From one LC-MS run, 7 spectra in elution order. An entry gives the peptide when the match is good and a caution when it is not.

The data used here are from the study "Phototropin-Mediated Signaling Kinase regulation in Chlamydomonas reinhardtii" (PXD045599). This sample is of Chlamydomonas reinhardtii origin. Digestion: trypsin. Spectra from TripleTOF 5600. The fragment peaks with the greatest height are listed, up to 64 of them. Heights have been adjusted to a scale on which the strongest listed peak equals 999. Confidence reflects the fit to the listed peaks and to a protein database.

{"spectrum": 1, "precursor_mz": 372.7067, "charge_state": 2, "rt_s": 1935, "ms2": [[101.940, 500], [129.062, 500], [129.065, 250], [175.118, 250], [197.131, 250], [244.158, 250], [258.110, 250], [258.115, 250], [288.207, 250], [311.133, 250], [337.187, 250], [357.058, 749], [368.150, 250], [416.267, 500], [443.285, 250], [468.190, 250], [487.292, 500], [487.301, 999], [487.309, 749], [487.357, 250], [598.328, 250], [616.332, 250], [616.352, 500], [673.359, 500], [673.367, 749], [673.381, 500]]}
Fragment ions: 175.118 = y1, 288.207 = y2, 416.267 = y3, 487.301 = y4, 616.332 = y5, 673.359 = y6, 337.187 = y6 2+, 129.065 = b2, 258.110 = b3, 598.328 = y5-H2O, 311.133 = b4-H2O
Match: AGEAQLR (prob. 95%)
Bond coverage: 6 of 6

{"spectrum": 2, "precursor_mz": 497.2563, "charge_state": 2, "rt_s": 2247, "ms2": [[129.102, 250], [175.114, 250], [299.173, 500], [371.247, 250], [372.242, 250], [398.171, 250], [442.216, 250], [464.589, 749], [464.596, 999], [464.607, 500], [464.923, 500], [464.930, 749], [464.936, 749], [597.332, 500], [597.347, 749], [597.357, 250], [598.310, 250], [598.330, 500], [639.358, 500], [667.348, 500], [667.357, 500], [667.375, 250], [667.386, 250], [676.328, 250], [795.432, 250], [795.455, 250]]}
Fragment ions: -
Match: not identified

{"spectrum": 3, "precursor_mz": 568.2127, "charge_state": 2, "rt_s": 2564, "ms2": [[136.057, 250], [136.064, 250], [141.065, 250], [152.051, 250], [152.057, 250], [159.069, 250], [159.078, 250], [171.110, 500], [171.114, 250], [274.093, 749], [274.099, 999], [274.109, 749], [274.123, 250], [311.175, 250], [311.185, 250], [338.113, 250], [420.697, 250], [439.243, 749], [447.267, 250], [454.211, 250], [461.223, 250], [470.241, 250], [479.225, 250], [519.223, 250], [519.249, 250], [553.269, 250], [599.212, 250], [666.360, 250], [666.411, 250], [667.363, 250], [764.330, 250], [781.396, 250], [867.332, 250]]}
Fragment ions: 599.212 = y5, 171.114 = b2, 338.113 = b3, 764.330 = b7, 159.078 = y2-H3PO4, 274.099 = y3-H3PO4, 867.332 = y8-H3PO4, 311.175 = b4-H3PO4, 553.269 = b6-H3PO4, 666.360 = b7-H3PO4, 781.396 = b8-H3PO4, 519.223 = precursor-H3PO4 2+
Match: VAS(ph)AQNIDS(ph)A (prob. 95%)
Bond coverage: 4 of 9; From protein: Uncharacterized protein (CHLRE_16g680700v5, A8J3W1); Species: Chlamydomonas reinhardtii

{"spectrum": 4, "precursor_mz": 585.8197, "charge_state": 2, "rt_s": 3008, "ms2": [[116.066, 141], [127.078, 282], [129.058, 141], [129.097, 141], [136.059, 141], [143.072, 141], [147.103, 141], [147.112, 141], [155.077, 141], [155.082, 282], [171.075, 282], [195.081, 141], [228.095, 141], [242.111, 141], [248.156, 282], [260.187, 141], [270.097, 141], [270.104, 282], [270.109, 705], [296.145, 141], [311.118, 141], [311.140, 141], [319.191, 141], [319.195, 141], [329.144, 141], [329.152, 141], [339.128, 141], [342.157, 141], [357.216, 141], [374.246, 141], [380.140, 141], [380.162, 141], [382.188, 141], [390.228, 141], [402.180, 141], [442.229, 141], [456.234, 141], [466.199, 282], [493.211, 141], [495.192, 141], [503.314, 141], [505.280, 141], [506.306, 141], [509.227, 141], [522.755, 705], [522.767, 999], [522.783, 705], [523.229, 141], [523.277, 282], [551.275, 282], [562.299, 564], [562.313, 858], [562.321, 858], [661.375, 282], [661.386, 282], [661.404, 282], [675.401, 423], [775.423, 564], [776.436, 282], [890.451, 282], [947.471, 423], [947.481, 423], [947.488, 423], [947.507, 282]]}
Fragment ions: -
Match: unknown

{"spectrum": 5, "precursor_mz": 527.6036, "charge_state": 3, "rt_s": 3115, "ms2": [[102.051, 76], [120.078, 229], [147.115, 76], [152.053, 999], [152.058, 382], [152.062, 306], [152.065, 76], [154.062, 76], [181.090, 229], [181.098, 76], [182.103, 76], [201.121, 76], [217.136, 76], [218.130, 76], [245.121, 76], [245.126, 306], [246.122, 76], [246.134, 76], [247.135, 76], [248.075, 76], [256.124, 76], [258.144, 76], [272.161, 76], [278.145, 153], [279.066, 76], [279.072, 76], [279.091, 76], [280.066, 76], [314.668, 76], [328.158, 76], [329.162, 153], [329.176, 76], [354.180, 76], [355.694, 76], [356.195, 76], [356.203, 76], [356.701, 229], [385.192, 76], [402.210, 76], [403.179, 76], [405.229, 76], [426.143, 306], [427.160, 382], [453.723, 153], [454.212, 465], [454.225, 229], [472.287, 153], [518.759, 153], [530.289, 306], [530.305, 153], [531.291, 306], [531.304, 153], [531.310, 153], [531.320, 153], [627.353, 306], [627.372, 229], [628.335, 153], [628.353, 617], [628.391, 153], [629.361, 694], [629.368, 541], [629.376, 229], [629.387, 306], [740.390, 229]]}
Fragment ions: -
Match: none found

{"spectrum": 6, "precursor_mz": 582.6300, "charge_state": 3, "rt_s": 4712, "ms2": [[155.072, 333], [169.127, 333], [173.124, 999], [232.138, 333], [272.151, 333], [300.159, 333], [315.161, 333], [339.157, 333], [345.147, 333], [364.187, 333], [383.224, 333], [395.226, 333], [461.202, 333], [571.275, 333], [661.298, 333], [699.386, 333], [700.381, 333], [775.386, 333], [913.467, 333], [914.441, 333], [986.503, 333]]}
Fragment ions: -
Match: unknown

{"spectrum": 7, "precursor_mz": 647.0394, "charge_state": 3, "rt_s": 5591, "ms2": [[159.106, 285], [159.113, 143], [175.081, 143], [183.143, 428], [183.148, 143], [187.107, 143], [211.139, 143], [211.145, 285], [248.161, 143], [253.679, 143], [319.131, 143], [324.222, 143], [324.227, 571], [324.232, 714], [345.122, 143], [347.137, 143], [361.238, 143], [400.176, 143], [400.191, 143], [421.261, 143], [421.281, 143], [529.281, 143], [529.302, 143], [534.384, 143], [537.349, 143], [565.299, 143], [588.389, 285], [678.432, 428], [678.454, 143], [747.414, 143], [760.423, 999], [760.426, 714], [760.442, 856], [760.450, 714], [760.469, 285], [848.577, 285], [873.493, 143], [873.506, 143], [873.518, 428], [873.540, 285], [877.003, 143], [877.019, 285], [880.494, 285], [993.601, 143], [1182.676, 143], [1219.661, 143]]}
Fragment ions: -
Match: no reliable match